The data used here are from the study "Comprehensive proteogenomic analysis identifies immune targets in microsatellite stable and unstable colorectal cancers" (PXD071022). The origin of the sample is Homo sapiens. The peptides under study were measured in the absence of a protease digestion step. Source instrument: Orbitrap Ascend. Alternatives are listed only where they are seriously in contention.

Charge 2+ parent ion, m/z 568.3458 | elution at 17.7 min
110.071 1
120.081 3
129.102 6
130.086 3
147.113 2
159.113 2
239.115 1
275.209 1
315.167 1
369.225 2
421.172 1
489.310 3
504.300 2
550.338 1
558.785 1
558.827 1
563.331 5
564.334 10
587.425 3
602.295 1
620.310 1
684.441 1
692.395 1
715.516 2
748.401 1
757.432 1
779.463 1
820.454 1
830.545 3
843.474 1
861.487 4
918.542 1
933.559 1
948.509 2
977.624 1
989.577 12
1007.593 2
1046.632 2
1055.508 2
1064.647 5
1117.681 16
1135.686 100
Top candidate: ASFDKAKLKK [0.99]
Modifications: none
Calculated mass: 1134.6761 Da
Precursor error: +0.8 ppm
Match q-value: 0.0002
Protein: Thymosin beta-10 (TMSB10, P63313)
Protein's organism: Homo sapiens
Precursor neutral mass: 1134.677 Da
Order taken from the database: none
What each peak is:
110.071 1 ?
120.081 3 immonium F
129.102 6 y1-H2O
130.086 3 y1-NH3
147.113 2 y1
159.113 2 ?
239.115 1 ?
275.209 1 y2
315.167 1 DKA internal
369.225 2 ?
421.172 1 b4
489.310 3 y8++
504.300 2 ?
550.338 1 ?
558.785 1 ?
558.827 1 ?
563.331 5 ?
564.334 10 ?
587.425 3 y5
602.295 1 b6-H2O
620.310 1 b6
684.441 1 ?
692.395 1 ?
715.516 2 y6
748.401 1 b7
757.432 1 ?
779.463 1 ?
820.454 1 ?
830.545 3 y7
843.474 1 b8-H2O
861.487 4 b8
918.542 1 ?
933.559 1 ?
948.509 2 ?
977.624 1 y8
989.577 12 b9
1007.593 2 ?
1046.632 2 y9-H2O
1055.508 2 ?
1064.647 5 y9
1117.681 16 ?
1135.686 100 precursor